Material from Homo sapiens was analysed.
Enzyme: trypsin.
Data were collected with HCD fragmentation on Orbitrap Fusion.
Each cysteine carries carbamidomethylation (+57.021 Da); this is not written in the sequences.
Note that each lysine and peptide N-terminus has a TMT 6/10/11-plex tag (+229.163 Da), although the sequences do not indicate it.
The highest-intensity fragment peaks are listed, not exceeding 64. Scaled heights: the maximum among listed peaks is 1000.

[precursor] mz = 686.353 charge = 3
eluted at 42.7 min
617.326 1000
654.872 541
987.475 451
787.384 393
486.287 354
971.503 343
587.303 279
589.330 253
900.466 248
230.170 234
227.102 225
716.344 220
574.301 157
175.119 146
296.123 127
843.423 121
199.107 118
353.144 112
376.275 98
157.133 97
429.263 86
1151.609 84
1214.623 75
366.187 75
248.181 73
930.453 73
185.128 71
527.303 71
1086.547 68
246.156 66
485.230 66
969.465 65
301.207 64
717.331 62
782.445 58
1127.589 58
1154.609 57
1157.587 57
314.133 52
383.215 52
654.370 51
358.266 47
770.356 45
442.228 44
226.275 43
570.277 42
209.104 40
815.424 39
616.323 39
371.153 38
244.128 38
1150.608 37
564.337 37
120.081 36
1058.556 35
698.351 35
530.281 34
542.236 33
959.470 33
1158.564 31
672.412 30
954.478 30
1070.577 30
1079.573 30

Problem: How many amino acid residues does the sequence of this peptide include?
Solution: Residues: 18.

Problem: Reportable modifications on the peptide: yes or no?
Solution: Nope.

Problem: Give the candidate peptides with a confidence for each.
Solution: {"AQGMPESGVALAEGFHAR": "99%"}

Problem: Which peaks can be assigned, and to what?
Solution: 175.119 -> y1 | 246.156 -> y2 | 383.215 -> y3 | 530.281 -> y4 | 587.303 -> y5 | 716.344 -> y6 | 787.384 -> y7 | 900.466 -> y8 | 971.503 -> y9 | 1070.577 -> y10 | 1127.589 -> y11 | 1214.623 -> y12 | 301.207 -> b1 | 429.263 -> b2 | 486.287 -> b3 | 617.326 -> b4 | 843.423 -> b6 | 930.453 -> b7 | 987.475 -> b8 | 1086.547 -> b9 | 1157.587 -> b10 | 366.187 -> y3-NH3 | 570.277 -> y5-NH3 | 770.356 -> y7-NH3 | 442.228 -> y8-NH3++ | 954.478 -> y9-NH3 | 969.465 -> b8-H2O | 589.330 -> a4 | 815.424 -> a6 | 157.133 -> internal-AL-CO | 185.128 -> internal-AL | 199.107 -> internal-PE-CO | 209.104 -> internal-HA | 227.102 -> internal-PE | 244.128 -> internal-SGV | 296.123 -> internal-PES-H2O | 314.133 -> internal-PES | 371.153 -> internal-PESG | 120.081 -> immonium F | 230.170 -> intact tag

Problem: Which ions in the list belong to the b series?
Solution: b1, b2, b3, b4, b6, b7, b8, b9 and b10.

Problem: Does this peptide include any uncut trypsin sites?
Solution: No missed cleavages.

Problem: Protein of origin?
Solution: Mitofusin-1 (MFN1, Q8IWA4), residues 296 to 313.